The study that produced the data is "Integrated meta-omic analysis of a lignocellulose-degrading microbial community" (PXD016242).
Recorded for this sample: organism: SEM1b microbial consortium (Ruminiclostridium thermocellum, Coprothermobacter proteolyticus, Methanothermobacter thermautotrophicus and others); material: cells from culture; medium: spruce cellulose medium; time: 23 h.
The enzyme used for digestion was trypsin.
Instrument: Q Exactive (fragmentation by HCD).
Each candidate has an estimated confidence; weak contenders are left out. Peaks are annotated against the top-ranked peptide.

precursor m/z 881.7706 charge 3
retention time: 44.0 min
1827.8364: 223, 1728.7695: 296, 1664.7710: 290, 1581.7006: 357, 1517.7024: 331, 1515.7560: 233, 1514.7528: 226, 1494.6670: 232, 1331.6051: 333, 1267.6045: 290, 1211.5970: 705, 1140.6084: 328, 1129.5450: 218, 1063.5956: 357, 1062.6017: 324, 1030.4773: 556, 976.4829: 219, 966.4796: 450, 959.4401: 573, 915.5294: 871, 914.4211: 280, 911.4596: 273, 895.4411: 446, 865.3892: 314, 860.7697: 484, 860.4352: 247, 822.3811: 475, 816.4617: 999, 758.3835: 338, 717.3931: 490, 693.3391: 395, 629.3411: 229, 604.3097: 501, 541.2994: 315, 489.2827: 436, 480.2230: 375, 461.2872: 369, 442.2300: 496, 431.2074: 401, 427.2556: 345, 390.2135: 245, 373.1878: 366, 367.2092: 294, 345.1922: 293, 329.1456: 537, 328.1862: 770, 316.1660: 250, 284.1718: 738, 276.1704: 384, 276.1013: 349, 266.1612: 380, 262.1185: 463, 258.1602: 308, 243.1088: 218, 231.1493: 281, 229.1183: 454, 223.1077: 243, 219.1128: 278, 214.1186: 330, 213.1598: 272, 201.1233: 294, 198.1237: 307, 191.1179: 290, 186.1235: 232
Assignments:
284.1718	y2 +HK
431.2074	y3 +M(ox)
693.3391	y5 +YV
822.3811	y6 +E
959.4401	y7 +H
480.2230	y7++
1030.4773	y8 +A
1129.5450	y9 +V
1331.6051	y11 +SD
1494.6670	y12 +Y
1581.7006	y13 +S
1728.7695	y14 +F
1827.8364	y15 +V
914.4211	y15++
276.1704	b2 +KF
390.2135	b3 +N
489.2827	b4 +V
604.3097	b5 +D
717.3931	b6 +L
816.4617	b7 +V
915.5294	b8 +V
1062.6017	b9 +F
1514.7528	b13
911.4596	b16++ +VAH
266.1612	y2-H2O
367.2092	y3-CH4SO
629.3411	y5-CH4SO
758.3835	y6-CH4SO
895.4411	y7-CH4SO
966.4796	y8-CH4SO
1267.6045	y11-CH4SO
1517.7024	y13-CH4SO
1664.7710	y14-CH4SO
258.1602	b2-H2O
373.1878	b3-NH3
461.2872	a4
860.4352	prec-CH4SO+++
186.1235	int(NV-CO)
201.1233	int(DL-CO)
213.1598	int(LV)
214.1186	int(NV)
229.1183	int(DL)
262.1185	int(FN)
328.1862	int(VDL)
329.1456	int(NVD)
427.2556	int(VDLV)
442.2300	int(NVDL)
860.7697	prec-CH4SO+++ isotope
1063.5956	b9 isotope
1515.7560	b13 isotope
Candidates, best first:
1. KFNVDLVVFSYSDVAHEYVM(ox)HK 0.99
Modified residues: oxidation on M20
Calculated mass: 2642.2839 Da
Intensity explained: 82%
Cleavages seen: 17 of 21
Source protein: CobW/HypB/UreG nucleotide-binding domain-containing protein (COPRO5265_1089, B5Y9F3)
Protein's organism: Coprothermobacter proteolyticus
Order not fixed by the main ion series: K1-F2, S12-D13, Y18-V19, H21-K22